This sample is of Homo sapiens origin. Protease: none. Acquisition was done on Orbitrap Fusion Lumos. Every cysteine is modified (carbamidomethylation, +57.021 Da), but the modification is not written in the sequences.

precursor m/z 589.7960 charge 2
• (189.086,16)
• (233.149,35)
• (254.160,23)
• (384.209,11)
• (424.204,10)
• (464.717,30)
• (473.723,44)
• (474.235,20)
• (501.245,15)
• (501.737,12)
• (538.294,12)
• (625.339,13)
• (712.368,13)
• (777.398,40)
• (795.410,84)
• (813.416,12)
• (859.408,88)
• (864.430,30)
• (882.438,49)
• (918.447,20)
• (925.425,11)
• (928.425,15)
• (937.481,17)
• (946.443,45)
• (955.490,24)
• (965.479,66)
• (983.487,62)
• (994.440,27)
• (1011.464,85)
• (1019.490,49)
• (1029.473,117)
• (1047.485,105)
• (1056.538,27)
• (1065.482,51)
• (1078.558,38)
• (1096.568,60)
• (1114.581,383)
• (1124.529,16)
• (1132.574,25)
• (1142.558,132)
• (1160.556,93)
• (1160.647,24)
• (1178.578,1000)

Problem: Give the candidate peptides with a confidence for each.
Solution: RPKENSM(ox)STL [0.99]

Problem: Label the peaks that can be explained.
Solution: 1178.58 precursor | 1029.47 b9-18 | 1047.49 b9 | 859.41 b7 | 795.41 b7-64 | 983.49 b9-64 | 1019.49 a9 | 882.44 b8-64 | 946.44 b8 | 473.72 b8(2+) | 233.15 y2 | 464.72 b8-18(2+) | 254.16 b2 | 918.45 a8 | 928.43 b8-18 | 712.37 b6 | 625.34 b5 | 925.43 y8

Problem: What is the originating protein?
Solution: E3 ubiquitin-protein ligase MARCHF7 (MARCHF7, Q9H992), residues 185 to 194.

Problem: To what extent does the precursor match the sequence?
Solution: The error is +1.1 ppm relative to the theoretical m/z of 589.7953.

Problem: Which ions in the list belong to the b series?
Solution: b2, b5, b6, b7, b8 and b9.